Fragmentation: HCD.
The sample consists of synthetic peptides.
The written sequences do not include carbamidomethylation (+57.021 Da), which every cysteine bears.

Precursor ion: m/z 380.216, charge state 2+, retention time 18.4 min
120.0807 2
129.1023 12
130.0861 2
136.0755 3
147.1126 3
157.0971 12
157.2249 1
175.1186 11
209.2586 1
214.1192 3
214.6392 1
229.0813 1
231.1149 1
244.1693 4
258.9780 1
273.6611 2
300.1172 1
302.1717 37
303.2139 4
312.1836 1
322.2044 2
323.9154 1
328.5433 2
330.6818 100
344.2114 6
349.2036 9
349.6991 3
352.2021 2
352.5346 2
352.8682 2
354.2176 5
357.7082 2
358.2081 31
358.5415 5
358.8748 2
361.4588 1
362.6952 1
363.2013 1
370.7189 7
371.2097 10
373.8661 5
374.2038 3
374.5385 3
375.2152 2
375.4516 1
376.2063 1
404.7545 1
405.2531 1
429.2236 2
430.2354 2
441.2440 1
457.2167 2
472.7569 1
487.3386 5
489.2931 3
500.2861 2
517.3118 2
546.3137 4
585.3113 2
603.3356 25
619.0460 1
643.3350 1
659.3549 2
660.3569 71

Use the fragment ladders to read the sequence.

The precursor is at m/z 380.216, its charge is 2+, and its neutral mass is 758.417 Da.

y-ion series, C-terminus onward, starting at 19.018 (water plus a proton):
y1 175.1186: +156.1008 = R
y2 303.2139: +128.0953 = K
y3 489.2931: +186.0792 = W
y4 546.3137: +57.0206 = G
y5 603.3356: +57.0219 = G
y6 660.3569: +57.0213 = G
Remaining mass between the last y ion and MH+: 99.07 = V

b ladder from the N-terminus, baseline proton = 1.007:
b 157.0971: +156.0898 = a gap that fits R, or G + V (order open)
b 214.1192: +57.0221 = G
b 457.2167: +243.0975 = a gap that fits D + Q, or E + N, or G + W (order open)
b 585.3113: +128.0946 = K
From the final b ion to the full peptide (MH+, water subtracted): 156.10 = R

Matched peptide: VGGGWKR. Calculated mass: 758.419 Da.

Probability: 99%
Ions assigned: 129.1023 [a2]; 157.0971 [b2]; 175.1186 [y1]; 214.1192 [b3]; 273.6611 [y4(2+)]; 302.1717 [y5(2+)]; 303.2139 [y2]; 330.6818 [y6(2+)]; 371.2097 [precursor-H2O(2+)]; 429.2236 [a5]; 457.2167 [b5]; 489.2931 [y3]; 546.3137 [y4]; 585.3113 [b6]; 603.3356 [y5]; 643.3350 [y6-NH3]; 660.3569 [y6]